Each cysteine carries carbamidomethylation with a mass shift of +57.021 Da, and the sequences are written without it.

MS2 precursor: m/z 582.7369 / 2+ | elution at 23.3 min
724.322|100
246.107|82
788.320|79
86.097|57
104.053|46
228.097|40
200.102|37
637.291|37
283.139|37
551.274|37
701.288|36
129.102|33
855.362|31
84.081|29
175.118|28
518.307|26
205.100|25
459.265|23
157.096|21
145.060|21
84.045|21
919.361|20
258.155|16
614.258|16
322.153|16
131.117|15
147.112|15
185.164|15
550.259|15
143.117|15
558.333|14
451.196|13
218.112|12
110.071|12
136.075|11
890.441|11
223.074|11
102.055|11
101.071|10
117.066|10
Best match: SGTMSSYEM[Oxidation]R [high, 99%]
Mods: oxidation on M9
Formula: C45H73N13O19S2
Theoretical neutral mass: 1163.4587 Da
Mass error: +0.5 ppm
Bonds covered: 8 of 9
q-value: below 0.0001
What each peak is: 724.322 is y(6)-CH4SO; 246.107 is b(3); 788.320 is y(6); 104.053 is imm M; 228.097 is b(3)-H2O; 637.291 is y(5)-CH4SO; 701.288 is y(5); 855.362 is y(7)-CH4SO; 175.118 is y(1); 145.060 is b(2); 84.045 is imm E-H2O; 919.361 is y(7); 258.155 is y(2)-CH4SO; 614.258 is y(4); 322.153 is y(2); 550.259 is y(4)-CH4SO; 451.196 is y(3); 218.112 is a(3); 136.075 is imm Y; 102.055 is imm E; 117.066 is a(2)

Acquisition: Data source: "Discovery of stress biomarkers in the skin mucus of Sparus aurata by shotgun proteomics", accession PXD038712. Sample: Sparus aurata. Enzymatic digestion was performed using trypsin. Instrument for these spectra: Q Exactive.